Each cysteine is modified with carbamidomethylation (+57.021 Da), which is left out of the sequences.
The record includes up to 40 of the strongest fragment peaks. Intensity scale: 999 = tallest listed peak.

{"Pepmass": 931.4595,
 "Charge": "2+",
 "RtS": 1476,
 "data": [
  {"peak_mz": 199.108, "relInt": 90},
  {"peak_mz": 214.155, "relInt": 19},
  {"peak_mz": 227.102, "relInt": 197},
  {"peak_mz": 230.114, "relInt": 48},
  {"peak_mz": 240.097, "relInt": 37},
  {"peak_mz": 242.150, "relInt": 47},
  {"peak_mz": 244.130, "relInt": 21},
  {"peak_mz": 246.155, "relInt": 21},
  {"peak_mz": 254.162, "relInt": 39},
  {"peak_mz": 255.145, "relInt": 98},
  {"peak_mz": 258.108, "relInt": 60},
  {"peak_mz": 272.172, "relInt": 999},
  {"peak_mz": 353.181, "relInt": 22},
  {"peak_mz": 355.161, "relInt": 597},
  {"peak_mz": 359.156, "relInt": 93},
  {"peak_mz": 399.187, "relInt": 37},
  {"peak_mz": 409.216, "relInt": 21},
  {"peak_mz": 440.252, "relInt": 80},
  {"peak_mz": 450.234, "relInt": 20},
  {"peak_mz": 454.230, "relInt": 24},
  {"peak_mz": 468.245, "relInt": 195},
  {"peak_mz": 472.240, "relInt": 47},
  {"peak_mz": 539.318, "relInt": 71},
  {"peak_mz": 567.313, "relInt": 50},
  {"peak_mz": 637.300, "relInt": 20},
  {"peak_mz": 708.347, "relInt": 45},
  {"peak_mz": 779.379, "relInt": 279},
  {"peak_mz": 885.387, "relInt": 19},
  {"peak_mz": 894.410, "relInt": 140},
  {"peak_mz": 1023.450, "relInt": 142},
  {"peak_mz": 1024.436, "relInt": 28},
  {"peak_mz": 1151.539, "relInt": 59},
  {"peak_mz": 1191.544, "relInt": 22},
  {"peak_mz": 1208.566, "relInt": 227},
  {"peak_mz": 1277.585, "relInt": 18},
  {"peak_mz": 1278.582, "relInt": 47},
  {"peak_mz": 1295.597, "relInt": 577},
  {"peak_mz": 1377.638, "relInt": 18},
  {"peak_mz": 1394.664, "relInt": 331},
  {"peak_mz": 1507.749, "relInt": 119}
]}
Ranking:
1. PEQLVSGKEDAANNYAR - confident
Modifications: none | Molecular formula: C78H124N24O29 | Monoisotopic mass: 1860.8966 Da | Precursor error: +4.2 ppm | Intensity explained: 71% | Measured neutral mass: 1860.904 Da | Peptide ends: one end was not made by the enzyme | Residues the ladder does not order: P1-E2, A16-R17
Ion assignments: 246.155 -> y2, 409.216 -> y3, 637.300 -> y5, 708.347 -> y6, 779.379 -> y7, 894.410 -> y8, 1023.450 -> y9, 1151.539 -> y10, 1208.566 -> y11, 1295.597 -> y12, 1394.664 -> y13, 1507.749 -> y14, 227.102 -> b2, 355.161 -> b3, 468.245 -> b4, 567.313 -> b5, 1191.544 -> y11-17, 1277.585 -> y12-18, 1377.638 -> y13-17, 450.234 -> b4-18, 199.108 -> a2, 440.252 -> a4, 539.318 -> a5, 214.155 -> int QL-28, 230.114 -> int EQ-28, 240.097 -> int EQ-18, 242.150 -> int QL, 244.130 -> int VSG, 258.108 -> int EQ

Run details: In terms of species, the sample is from Leishmania mexicana MHOM/GT/2001/U1103. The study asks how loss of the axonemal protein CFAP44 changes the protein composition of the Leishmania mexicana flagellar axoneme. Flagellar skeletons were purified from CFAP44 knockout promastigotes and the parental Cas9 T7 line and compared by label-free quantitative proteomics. Promastigotes extracted with 1% octylglucoside, then 1M NaCl; flagellar skeletons purified by sucrose gradient centrifugation; FASP tryptic digestion; LC-MS/MS on Q Exactive; label-free quantitation (SINQ). Sample conditions: strain: MHOM/GT/2001/U1103 Cas9 T7; material: flagellar skeletons (axonemes) of promastigotes; genotype: parental (Cas9 T7); extract: detergent- and salt-insoluble flagellar skeleton fraction. Proteolysis was carried out with trypsin. Tandem mass spectra were obtained on Q Exactive by means of HCD fragmentation.